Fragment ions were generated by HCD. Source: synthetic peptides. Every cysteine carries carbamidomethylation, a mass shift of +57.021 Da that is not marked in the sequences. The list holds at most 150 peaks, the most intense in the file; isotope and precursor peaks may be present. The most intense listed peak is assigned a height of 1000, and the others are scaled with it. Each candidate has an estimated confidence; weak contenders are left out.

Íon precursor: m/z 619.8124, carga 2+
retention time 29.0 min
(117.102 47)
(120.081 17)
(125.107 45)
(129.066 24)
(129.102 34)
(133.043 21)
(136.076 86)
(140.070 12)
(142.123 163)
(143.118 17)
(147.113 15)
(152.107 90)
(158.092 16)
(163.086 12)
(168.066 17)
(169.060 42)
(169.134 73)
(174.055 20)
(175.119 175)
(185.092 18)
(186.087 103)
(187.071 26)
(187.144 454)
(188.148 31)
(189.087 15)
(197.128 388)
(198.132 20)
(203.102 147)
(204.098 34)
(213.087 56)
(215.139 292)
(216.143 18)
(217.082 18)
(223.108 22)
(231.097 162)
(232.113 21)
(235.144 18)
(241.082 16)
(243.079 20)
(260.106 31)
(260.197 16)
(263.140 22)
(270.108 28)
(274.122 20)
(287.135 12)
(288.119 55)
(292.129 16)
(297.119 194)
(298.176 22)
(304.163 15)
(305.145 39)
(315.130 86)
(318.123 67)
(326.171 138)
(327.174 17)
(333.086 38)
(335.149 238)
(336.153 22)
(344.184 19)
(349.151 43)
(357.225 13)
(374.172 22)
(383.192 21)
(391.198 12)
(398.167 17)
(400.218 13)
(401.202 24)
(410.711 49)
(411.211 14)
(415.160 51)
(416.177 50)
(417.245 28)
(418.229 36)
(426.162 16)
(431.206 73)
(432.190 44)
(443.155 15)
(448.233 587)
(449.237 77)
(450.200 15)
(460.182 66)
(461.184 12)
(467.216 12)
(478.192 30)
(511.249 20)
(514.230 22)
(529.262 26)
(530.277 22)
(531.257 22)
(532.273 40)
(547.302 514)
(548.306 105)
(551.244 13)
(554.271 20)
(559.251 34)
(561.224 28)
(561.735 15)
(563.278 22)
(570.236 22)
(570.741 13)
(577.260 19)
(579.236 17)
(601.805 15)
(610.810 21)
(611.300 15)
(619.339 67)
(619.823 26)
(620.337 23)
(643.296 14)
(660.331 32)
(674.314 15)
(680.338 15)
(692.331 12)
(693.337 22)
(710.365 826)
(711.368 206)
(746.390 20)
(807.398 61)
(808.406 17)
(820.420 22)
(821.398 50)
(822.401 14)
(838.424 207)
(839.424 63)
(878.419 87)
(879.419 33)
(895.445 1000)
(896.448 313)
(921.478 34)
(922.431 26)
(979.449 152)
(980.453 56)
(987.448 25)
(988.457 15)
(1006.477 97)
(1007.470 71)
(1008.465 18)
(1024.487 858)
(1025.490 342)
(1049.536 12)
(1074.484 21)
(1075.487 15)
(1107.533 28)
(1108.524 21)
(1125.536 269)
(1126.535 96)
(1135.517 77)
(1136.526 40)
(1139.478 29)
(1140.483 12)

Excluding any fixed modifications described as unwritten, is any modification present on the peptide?
No modification to report.

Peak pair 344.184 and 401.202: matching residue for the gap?
The step is 57.018; glycine (G) has residue mass 57.021 and matches it.

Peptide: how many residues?
10 residues long.

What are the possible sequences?
LTEGQYVLCR (secure, 99%)

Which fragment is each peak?
895.445 y_7, 1024.487 y_8, 710.365 y_5, 448.233 y_3, 547.302 y_4, 187.144 a_2, 197.128 b_2-18, 1025.490 y_8 M+1, 896.448 y_7 M+1, 215.139 b_2, 1125.536 y_9, 335.149 y_2, 838.424 y_6, 711.368 y_5 M+1, 297.119 internal EGQ-18, 175.119 y_1, 231.097 internal TE, 203.102 internal TE-28, 326.171 b_3-18, 548.306 y_4 M+1, 186.087 internal GQ, 1006.477 y_8-18, 1126.535 y_9 M+1, 878.419 y_7-17, 136.076 immonium Y, 315.130 internal EGQ, 449.237 y_3 M+1, 431.206 y_3-17, 318.123 y_2-17, 839.424 y_6 M+1, 213.087 internal TE-18, 288.119 internal TEG, 416.177 internal TEGQ, 821.398 y_6-17, 349.151 internal GQY, 169.060 internal EG-18, 879.419 y_7-17 M+1, 188.148 a_2 M+1, 478.192 internal EGQY, 1107.533 y_9-18, 270.108 internal TEG-18, 529.262 b_5, 187.071 internal EG, 401.202 b_4, 530.277 y_4-17, 693.337 y_5-17, 263.140 internal YV, 336.153 y_2 M+1, 610.810 prec-18(2+), 133.043 immonium C(cam), 383.192 b_4-18, 198.132 b_2-18 M+1, 554.271 y_9-18(2+), 511.249 b_5-18, 274.122 internal LC, 344.184 b_3, 216.143 b_2 M+1, 235.144 internal YV-28, 327.174 b_3-18 M+1, 158.092 y_1-17, 292.129 internal QY, 674.314 b_6-18, 611.300 prec-17(2+), 822.401 y_6-17 M+1, 391.198 internal QYV, 692.331 b_6

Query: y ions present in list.
y1, y2, y3, y4, y5, y6, y7, y8 and y9.

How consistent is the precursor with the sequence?
The calculated m/z equals 619.8135; accordingly, the error equals -1.8 ppm.

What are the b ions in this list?
b2, b3, b4, b5 and b6.

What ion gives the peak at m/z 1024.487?
m/z 1024.487 is labelled y_8, which refers to the last 8 residues (EGQYVLCR), charge 1+.